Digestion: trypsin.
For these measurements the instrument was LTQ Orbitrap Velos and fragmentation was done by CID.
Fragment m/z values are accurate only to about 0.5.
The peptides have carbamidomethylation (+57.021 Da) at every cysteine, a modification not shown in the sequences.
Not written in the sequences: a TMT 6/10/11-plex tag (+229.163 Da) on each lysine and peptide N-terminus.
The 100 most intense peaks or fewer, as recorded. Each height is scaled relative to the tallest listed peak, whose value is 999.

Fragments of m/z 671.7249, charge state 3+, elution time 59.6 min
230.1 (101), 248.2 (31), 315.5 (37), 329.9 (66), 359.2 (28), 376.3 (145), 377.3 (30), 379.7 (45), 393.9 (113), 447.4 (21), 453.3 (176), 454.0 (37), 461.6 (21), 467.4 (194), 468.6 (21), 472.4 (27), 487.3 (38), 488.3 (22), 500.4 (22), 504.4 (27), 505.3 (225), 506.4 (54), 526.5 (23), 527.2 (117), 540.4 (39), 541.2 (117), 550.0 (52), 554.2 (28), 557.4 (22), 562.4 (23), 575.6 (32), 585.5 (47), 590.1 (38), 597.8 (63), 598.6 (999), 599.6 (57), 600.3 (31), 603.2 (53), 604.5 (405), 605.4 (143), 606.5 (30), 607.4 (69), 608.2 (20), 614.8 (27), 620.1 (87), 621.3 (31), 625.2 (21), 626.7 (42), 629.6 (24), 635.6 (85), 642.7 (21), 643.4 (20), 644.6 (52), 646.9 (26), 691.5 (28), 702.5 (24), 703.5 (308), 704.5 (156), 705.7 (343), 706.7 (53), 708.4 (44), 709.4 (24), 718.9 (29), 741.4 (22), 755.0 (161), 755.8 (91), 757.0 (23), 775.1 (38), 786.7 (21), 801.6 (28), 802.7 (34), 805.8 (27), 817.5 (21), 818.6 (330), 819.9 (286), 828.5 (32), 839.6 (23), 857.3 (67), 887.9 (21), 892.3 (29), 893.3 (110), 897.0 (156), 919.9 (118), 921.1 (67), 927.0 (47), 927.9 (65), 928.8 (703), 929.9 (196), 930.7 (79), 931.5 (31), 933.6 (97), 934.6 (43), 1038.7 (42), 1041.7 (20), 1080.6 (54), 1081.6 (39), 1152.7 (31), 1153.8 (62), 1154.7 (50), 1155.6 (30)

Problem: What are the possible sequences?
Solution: AKQFFDDVVEK (99%)

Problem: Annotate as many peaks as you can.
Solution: 376.3 y1+; 377.3 y1+ iso1; 393.9 b3++; 467.4 y6++ or b4++; 487.3 y2-H2O+; 505.3 y2+; 506.4 y2+ iso1; 541.2 b5++ or y7++; 598.6 b6++; 604.5 y3+; 605.4 y3+ iso1; 703.5 y4+; 704.5 y4+ iso1; 705.7 b8++; 755.0 b9++; 818.6 y5+; 819.9 b10++; 933.6 b4+ or y6+; 1080.6 y7+; 1081.6 y7+ iso1

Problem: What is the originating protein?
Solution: Uncharacterized protein (PECAL_3P27060, A0A8J2SRD3), residues 56 to 66.

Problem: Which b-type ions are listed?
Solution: b3, b6, b8, b9 and b10.

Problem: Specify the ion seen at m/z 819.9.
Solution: The peak at m/z 819.9 belongs to b10++, i.e. the first 10 residues (AKQFFDDVVE), charge 2+.

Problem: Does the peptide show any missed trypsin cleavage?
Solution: Missed sites: 1, after K2.